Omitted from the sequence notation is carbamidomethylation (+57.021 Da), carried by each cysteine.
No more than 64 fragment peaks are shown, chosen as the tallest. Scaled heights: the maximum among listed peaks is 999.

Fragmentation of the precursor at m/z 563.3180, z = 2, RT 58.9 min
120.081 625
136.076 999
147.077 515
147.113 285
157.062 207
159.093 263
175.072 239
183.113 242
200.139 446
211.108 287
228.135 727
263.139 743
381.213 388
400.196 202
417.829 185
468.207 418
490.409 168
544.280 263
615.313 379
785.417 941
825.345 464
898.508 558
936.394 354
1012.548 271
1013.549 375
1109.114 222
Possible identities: {"INLGLAYYAK": "99%"}
Mass error: -1.4 ppm; Intensity explained: 51%; Cleavages seen: 7 of 9; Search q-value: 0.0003; Source protein: chitinase (AO090020000207, Q2U4T9); Protein positions: 241-250; Protein's organism: Aspergillus oryzae; Precursor neutral mass: 1124.621 Da
Fragment ions: 136.076: imm. Y, 785.417: y7, 228.135: b2, 898.508: y8, 200.139: a2, 381.213: y3, 615.313: y5, 211.108: b2-17, 147.113: y1, 1012.548: y9, 544.280: y4

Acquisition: Species listed for the study: Lathyrus oleraceus and Aspergillus oryzae RIB40. Experimental condition: material: aqueous extract of colonized pea; time: 7 days; medium: whole yellow pea (solid-state fermentation). Digested with trypsin. Recorded on Orbitrap Exploris 480.